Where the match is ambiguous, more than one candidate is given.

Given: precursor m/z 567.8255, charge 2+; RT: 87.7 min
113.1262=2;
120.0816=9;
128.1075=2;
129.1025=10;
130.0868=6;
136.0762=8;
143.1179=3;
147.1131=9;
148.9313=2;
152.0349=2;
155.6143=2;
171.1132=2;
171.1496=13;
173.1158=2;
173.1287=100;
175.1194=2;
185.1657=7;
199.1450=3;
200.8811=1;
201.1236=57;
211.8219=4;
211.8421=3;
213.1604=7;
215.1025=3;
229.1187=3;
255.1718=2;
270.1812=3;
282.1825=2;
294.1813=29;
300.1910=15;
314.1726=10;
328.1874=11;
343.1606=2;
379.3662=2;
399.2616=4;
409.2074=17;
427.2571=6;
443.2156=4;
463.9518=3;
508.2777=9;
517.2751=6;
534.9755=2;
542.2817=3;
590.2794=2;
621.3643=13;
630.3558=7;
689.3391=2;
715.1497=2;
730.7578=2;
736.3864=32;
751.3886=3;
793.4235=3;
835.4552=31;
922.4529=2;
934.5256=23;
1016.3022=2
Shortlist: {"SLVVDLVDFK": "99%"}
Calculated mass: 1133.6332 Da | Precursor mass error: +2.8 ppm | Explained intensity: 84% | Backbone bonds with an ion: 8 of 9 | Species: Clostridioides difficile | Order not fixed by the main ion series: S1-L2
Identified fragments:
ion	m/z
y1	147.1131
y2	294.1813
y3	409.2074
y4	508.2777
y5	621.3643
y6	736.3864
y7	835.4552
y8	934.5256
b2	201.1236
b3	300.1910
b4	399.2616
y1-H2O	129.1025
y1-NH3	130.0868
b3-H2O	282.1825
a2	173.1287
int VV-CO	171.1496
int LV-CO	185.1657
int VV	199.1450
int LV	213.1604
int VD	215.1025
int DL	229.1187
int VVD	314.1726
int VDL	328.1874
int LVVD	427.2571
int DLVD	443.2156
immonium F	120.0816

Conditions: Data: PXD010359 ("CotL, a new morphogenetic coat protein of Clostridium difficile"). This sample is of Clostridioides difficile 630 origin. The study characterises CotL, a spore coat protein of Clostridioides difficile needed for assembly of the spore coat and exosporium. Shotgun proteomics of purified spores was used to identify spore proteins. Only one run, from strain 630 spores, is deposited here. The sample: strain: 630; material: spores; extract: total spore proteins, urea 8 M. Protease used: trypsin. Which instrument and fragmentation? Q Exactive HF and HCD.